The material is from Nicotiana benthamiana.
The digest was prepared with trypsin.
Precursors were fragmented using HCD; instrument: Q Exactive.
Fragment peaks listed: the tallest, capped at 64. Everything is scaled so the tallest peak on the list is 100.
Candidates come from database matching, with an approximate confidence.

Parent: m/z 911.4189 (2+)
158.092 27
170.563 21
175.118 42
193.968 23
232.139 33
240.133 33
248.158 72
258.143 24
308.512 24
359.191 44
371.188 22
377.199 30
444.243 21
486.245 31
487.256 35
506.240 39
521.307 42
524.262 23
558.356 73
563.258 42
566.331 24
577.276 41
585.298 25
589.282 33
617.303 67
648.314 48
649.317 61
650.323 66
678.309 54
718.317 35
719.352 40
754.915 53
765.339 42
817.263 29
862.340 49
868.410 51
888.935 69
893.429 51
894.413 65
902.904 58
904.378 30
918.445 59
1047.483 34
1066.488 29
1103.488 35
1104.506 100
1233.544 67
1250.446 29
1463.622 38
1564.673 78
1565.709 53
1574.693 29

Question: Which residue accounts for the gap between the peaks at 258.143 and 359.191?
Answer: A gap of 101.048 fits threonine (T), residue mass 101.048.

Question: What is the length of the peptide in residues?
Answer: It has 18 residues.

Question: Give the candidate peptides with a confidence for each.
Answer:
1) KETTEEGEGAAAAAEETK (very strong)

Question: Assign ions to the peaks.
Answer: 240.133 -> b2-H2O; 248.158 -> y2; 258.143 -> b2; 359.191 -> b3; 377.199 -> y3; 506.240 -> y4; 577.276 -> y5; 589.282 -> b5; 648.314 -> y6; 718.317 -> b6; 719.352 -> y7; 902.904 -> precursor-NH3++; 904.378 -> b8; 918.445 -> y10; 1047.483 -> y11; 1103.488 -> b11; 1104.506 -> y12; 1233.544 -> y13; 1463.622 -> y15; 1564.673 -> y16